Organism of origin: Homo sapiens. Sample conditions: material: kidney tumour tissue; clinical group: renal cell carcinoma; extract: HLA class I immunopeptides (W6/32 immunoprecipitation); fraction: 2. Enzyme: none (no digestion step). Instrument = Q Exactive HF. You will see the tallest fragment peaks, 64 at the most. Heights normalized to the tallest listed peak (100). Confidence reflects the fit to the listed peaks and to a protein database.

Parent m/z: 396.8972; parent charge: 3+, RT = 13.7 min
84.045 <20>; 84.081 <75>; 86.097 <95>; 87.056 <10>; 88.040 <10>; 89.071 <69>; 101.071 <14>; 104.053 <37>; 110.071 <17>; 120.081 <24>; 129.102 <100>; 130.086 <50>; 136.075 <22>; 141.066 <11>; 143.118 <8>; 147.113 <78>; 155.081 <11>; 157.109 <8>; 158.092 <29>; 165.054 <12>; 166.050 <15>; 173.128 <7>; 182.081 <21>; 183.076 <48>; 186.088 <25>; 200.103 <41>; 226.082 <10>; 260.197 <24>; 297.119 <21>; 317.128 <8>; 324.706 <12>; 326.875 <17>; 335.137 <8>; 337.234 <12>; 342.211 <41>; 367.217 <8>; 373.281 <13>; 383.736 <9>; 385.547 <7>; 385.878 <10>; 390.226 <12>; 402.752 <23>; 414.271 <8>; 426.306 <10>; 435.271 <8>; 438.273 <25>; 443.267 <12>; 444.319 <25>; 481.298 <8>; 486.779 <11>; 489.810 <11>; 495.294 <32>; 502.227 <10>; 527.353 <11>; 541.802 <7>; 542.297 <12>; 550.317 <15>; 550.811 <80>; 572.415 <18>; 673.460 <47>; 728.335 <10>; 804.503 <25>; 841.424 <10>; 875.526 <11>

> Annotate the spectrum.
147.113 [y1 +K]; 260.197 [y2 +L]; 373.281 [y3 +L]; 444.319 [y4 +A]; 572.415 [y5 +K]; 673.460 [y6 +T]; 337.234 [y6^2+]; 804.503 [y7 +M]; 402.752 [y7^2+]; 438.273 [y8^2+ +A]; 495.294 [y9^2+ +N]; 200.103 [b2 +AQ]; 129.102 [y1-18]; 130.086 [y1-17]; 426.306 [y4-18]; 486.779 [y9-17^2+]; 550.317 [y10-18^2+]; 550.811 [y10-17^2+]; 183.076 [b2-17]; 297.119 [b3-17]; 728.335 [b7-17]; 158.092 [internal NA-28]; 186.088 [internal NA]; 317.128 [internal NAM]; 414.271 [internal TKAL]; 84.045 [imm Q-17]; 84.081 [imm K-17]; 86.097 [imm L/I]; 87.056 [imm N]; 101.071 [imm Q]; 104.053 [imm M]

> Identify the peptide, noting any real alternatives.
AQNAMTKALLK (confidence 99%)

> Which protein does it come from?
Stomatin-like protein 1 (STOML1, Q9UBI4), residues 170 to 180.

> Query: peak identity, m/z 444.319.
m/z 444.319, ion y4, the last 4 residues (ALLK), charge 1+.

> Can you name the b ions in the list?
b2.